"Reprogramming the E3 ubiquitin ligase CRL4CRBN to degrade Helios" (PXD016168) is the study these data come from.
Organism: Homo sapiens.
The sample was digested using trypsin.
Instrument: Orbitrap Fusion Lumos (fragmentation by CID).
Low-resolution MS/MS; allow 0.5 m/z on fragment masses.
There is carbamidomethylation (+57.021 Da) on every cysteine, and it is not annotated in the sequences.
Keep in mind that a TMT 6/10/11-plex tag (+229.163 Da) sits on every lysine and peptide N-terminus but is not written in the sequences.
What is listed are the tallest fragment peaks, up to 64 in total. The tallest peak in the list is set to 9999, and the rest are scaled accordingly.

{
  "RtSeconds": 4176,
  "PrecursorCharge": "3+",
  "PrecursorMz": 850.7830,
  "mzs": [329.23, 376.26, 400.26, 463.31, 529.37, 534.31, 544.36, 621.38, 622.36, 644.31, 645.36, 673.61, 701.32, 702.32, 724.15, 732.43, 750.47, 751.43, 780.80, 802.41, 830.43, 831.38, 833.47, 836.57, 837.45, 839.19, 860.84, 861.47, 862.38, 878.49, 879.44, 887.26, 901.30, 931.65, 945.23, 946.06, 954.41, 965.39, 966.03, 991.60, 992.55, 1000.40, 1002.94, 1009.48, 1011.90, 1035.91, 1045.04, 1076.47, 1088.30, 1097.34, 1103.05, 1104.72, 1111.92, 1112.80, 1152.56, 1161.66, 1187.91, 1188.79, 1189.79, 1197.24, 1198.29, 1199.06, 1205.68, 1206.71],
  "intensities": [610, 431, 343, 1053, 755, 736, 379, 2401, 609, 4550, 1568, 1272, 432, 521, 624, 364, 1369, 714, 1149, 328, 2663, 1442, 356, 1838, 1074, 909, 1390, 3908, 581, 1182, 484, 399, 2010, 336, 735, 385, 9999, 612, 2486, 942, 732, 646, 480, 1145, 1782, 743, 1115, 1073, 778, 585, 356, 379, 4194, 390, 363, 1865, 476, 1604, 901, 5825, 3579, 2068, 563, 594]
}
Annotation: {"y1": 376.26, "y2": 463.31, "y3": 534.31, "y4": 621.38, "y5": 750.47, "y6": 878.49, "y7": 991.60, "y8": 1104.72, "y9": 1205.68, "y13(2+)": 860.84, "y15(2+)": 954.41, "y16(2+)": 1011.90, "y17(2+)": 1076.47, "y18(2+)": 1111.92, "b1": 329.23, "b2": 400.26, "b3": 529.37, "b4": 644.31, "b5": 701.32, "b6": 830.43, "b10(2+)": 673.61, "b12(2+)": 780.80, "b14(2+)": 901.30, "b16(2+)": 1009.48, "y4 iso1": 622.36, "b4 iso1": 645.36, "y5 iso1": 751.43, "b6 iso1": 831.38, "y6 iso1": 879.44, "y7 iso1": 992.55}
Possible sequences:
* VAEDGETREETLLQESASK [0.99]
Modified residues: only the fixed ones | Calculated monoisotopic mass: 2549.3226 Da | Matched intensity: 56% | Bond coverage: 15 of 18 | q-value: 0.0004 | From protein: Protein bicaudal D homolog 1 (BICD1, Q96G01) | Protein's organism: Homo sapiens